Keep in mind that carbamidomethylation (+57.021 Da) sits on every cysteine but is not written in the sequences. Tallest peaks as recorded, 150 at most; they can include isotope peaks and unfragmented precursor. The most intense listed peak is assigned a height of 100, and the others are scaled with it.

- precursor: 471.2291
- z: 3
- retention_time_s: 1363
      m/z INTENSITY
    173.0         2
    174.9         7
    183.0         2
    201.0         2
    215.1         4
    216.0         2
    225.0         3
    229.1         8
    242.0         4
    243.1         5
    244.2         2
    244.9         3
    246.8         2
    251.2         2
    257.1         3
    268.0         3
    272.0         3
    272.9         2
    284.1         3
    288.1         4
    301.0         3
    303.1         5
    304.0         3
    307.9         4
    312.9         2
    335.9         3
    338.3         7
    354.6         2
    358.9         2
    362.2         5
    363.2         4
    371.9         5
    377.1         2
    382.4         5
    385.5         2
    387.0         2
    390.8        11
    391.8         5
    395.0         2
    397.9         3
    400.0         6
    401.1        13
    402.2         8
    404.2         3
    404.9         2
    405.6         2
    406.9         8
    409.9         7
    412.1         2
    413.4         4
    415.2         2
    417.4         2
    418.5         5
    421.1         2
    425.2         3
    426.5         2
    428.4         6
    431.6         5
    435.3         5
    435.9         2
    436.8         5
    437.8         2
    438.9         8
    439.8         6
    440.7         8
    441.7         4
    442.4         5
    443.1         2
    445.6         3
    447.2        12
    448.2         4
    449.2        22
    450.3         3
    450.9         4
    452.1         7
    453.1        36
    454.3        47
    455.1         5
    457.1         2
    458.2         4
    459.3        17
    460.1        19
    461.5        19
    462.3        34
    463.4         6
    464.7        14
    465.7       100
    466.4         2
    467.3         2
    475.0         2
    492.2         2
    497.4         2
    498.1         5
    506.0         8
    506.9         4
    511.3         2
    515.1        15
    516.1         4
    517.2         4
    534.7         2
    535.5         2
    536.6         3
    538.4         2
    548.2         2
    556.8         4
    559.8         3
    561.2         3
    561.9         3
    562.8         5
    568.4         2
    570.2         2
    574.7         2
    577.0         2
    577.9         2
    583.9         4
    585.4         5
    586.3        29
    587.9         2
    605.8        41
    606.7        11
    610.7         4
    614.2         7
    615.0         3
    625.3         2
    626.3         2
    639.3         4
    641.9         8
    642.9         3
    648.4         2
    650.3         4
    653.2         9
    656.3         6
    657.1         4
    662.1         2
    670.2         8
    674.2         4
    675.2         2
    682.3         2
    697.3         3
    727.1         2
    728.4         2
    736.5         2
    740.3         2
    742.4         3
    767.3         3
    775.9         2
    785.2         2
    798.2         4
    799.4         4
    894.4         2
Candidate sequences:
- VTAENPEGVTEHK selected as M+1 (40%)
- VTAEN(deam)PEGVTEHK (20%)
Neutral mass: 1410.665 Da (M+1 peak)
Assigned peaks for the leading candidate: y2 (284.1); y9 2+ (506.0); y11 2+ (605.8); b3 (272.0); b4 (401.1); b5 (515.1); b8 (798.2); y6-NH3 (653.2); b8-H2O 2+ (390.8); b9 2+ or y8 2+ (449.2); b5 iso1 (516.1)

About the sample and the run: Digestion was done with trypsin. Tandem mass spectra were obtained by CID. Fragment tolerance: 0.5 m/z.